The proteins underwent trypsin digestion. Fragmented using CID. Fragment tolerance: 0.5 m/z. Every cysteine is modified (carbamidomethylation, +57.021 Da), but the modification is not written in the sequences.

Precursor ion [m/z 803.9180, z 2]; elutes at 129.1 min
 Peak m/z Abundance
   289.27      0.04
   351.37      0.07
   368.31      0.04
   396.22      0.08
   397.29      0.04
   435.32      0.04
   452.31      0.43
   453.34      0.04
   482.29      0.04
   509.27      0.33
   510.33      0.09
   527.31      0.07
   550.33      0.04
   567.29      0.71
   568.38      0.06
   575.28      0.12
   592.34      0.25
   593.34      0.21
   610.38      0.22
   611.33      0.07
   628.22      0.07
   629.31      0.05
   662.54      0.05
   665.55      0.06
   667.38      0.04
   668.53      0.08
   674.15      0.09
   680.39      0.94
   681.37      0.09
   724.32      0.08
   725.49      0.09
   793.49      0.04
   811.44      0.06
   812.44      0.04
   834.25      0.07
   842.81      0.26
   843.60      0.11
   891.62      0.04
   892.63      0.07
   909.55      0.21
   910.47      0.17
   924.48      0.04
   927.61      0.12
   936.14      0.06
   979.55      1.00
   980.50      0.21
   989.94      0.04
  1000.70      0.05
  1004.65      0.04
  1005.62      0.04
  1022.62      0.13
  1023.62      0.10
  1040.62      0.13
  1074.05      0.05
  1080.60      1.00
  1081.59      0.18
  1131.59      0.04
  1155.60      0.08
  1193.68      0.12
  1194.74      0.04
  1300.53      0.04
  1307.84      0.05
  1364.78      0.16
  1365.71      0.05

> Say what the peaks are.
[(289.27, "y2 +NR"), (452.31, "y3 +Y"), (567.29, "y4 +D"), (680.39, "y5 +L"), (793.49, "y6 +I"), (979.55, "y7 +W"), (1080.60, "y8 +T"), (1193.68, "y9 +L"), (1307.84, "y10 +N"), (1364.78, "y11 +G"), (527.31, "b5"), (927.61, "b8 +TWI"), (1040.62, "b9 +L"), (1155.60, "b10 +D"), (435.32, "y3-NH3"), (550.33, "y4-NH3"), (396.22, "b4-H2O"), (509.27, "b5-H2O"), (610.38, "b6-H2O"), (909.55, "b8-H2O"), (1022.62, "b9-H2O"), (453.34, "y3 isotope"), (568.38, "y4 isotope"), (681.37, "y5 isotope"), (980.50, "y7 isotope"), (1081.59, "y8 isotope"), (1194.74, "y9 isotope"), (1365.71, "y11 isotope")]

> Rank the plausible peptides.
1. EIGNLTWILDYNR (prob. 0.99)

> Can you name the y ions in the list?
y2, y3, y4, y5, y6, y7, y8, y9, y10 and y11.